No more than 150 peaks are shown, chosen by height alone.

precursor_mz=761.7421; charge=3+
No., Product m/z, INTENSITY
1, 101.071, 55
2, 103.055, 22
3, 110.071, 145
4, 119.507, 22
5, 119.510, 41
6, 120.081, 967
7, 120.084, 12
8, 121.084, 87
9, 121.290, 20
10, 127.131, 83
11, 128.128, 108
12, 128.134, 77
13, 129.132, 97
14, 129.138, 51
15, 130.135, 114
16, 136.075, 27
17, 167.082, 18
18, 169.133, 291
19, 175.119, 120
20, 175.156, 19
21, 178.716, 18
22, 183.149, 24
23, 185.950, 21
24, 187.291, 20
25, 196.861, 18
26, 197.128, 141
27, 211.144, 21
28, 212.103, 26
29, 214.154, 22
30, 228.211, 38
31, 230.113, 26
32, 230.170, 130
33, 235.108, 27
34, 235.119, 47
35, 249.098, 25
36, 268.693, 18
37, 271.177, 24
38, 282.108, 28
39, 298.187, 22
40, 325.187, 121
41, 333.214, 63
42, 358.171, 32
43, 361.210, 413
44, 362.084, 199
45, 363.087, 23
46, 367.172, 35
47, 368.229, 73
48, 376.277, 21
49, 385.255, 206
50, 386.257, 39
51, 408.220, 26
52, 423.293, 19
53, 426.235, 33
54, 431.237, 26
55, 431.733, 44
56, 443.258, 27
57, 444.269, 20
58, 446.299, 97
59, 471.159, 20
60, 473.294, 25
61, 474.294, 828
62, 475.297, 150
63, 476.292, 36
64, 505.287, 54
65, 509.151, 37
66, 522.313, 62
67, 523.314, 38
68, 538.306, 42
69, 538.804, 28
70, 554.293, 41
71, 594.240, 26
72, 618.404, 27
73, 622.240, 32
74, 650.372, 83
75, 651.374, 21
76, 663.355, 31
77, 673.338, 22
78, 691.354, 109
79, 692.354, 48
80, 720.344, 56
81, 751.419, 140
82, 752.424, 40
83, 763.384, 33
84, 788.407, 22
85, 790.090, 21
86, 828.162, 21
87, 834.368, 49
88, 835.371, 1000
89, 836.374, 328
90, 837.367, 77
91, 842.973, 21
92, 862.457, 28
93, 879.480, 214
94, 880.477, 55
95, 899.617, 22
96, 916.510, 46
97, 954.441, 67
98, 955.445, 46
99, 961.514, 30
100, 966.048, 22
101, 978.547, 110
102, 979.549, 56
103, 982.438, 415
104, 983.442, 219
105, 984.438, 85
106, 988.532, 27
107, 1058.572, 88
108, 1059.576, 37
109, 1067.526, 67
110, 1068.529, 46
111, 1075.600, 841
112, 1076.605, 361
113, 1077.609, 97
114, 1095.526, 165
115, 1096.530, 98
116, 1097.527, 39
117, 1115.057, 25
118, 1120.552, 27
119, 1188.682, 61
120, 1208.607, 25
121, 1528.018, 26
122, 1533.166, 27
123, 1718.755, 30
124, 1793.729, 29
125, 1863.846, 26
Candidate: [TMT6plex]-MIPC[Methylthio]DFLIPVQTQHPIR (almost certain, 99%)
Modifications: a TMT 6/10/11-plex tag on the N-terminus and methylthio (MMTS) blocking on C4; Chemical formula: C100[13C]4H168N25[15N]O25S3; Error: +4.6 ppm; Bond coverage: 14 of 16; Protein's organism: Oryctolagus cuniculus; Neutral mass: 2282.204 Da; Stretches of unproven order: P3-C4, P15-I16
Interpreted peaks: 101.071 Imm-Q, 110.071 Imm-H, 120.081 Imm-F, 121.084 Imm-F+i, 127.131 reporter, 128.128 reporter, 128.134 reporter, 129.132 reporter, 129.138 reporter, 130.135 reporter, 169.133 int. PV-CO, 175.119 y1, 183.149 int. IP-CO, 197.128 int. PV, 211.144 int. IP, 212.103 int. QT-H2O, 230.113 int. QT, 230.170 intact tag, 235.119 int. HP, 271.177 y2-NH3, 325.187 int. PVQ, 333.214 a1, 358.171 int. QTQ, 361.210 b1, 362.084 int. PC[Methylthio]D, 363.087 int. PC[Methylthio]D+i, 367.172 int. TQH, 368.229 y3-NH3, 385.255 y3, 386.257 y3+i, 423.293 int. LIPV, 426.235 int. PVQT, 431.237 y7-H2O²⁺, 431.733 y7-NH3²⁺, 446.299 a2, 474.294 b2, 475.297 b2+i, 505.287 y4-NH3, 509.151 int. PC[Methylthio]DF, 522.313 y4, 523.314 y4+i, 538.306 y9²⁺, 538.804 y9²⁺+i, 554.293 int. PVQTQ, 622.240 int. PC[Methylthio]DFL, 650.372 y5, 651.374 y5+i, 691.354 int. PVQTQH, 692.354 a4, 720.344 b4, 751.419 y6, 752.424 y6+i, 835.371 b5, 836.374 b5+i, 862.457 y7-NH3, 879.480 y7, 880.477 y7+i, 954.441 a6, 955.445 a6+i, 961.514 y8-NH3, 978.547 y8, 979.549 y8+i, 982.438 b6, 983.442 b6+i, 984.438 b6+2i, 1058.572 y9-NH3, 1059.576 y9-NH3+i, 1067.526 a7, 1068.529 a7+i, 1075.600 y9, 1076.605 y9+i, 1077.609 y9+2i, 1095.526 b7, 1096.530 b7+i, 1097.527 b7+2i, 1188.682 y10, 1208.607 b8

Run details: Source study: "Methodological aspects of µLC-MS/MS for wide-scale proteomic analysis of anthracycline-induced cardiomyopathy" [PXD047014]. The sample derives from Oryctolagus cuniculus. Sample conditions: strain: New Zealand White; material: left ventricular myocardium; tmt channels: daunorubicin-treated and saline control, 3 animals each. The sample was digested using trypsin. Instrument used: Q Exactive. Fragmentation used: HCD.